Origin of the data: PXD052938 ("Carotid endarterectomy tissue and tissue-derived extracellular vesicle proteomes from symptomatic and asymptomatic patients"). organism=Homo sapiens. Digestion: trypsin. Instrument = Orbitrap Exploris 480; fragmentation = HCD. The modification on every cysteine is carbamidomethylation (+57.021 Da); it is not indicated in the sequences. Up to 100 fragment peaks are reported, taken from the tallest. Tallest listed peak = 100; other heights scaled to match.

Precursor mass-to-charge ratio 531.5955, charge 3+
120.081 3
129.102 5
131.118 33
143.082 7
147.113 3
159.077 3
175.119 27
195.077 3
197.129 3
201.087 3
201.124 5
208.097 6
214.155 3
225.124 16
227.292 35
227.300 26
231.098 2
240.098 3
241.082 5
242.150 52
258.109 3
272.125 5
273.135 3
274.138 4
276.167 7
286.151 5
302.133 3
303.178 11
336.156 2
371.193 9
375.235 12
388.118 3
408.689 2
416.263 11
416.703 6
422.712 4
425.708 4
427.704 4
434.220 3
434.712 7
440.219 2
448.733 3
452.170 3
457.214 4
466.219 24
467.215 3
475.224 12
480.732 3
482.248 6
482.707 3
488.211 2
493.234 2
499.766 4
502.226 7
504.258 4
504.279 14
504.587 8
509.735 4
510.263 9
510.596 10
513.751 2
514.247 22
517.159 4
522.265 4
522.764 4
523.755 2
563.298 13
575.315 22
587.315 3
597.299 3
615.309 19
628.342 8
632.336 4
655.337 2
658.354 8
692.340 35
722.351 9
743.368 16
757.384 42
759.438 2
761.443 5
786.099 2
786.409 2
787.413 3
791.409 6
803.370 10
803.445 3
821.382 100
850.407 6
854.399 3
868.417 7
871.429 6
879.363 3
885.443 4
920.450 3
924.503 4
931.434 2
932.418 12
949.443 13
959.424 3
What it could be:
- ERESLQQM[+15.9949]AEVTR [99%]
PTMs: oxidation on M8; Monoisotopic mass: 1591.7624 Da; Intensity explained: 23%; From protein: Glucosidase 2 subunit beta (PRKCSH, P14314)
Fragment matches: y1 = 175.12, y5 = 575.32, b5 = 615.31, b6 = 743.37, y4 = 504.28, y3 = 375.24, precursor-CH4SO+++ iso1 = 510.60, y6 = 722.35, precursor-CH4SO+++ = 510.26, y6-CH4SO = 658.35, b4 = 502.23, y2 = 276.17, b7 = 871.43, y7 = 850.41, y7-H2O++ = 416.70, b2 = 286.15, b8++ = 509.74, y7++ = 425.71, b7-NH3++ = 427.70, a5 = 587.32, b5-H2O = 597.30, b7-NH3 = 854.40, y8-H2O++ = 480.73, y7-CH4SO = 786.41
Likely interfering peptide: LQEEM[+15.9949]LQR, charge 2, m/z 531.77; its peaks: b2 = 242.15, y2 = 303.18, b3 = 371.19, y3 = 416.26, y4 = 563.30, y5 = 692.34, y6 = 821.38, y7 = 949.44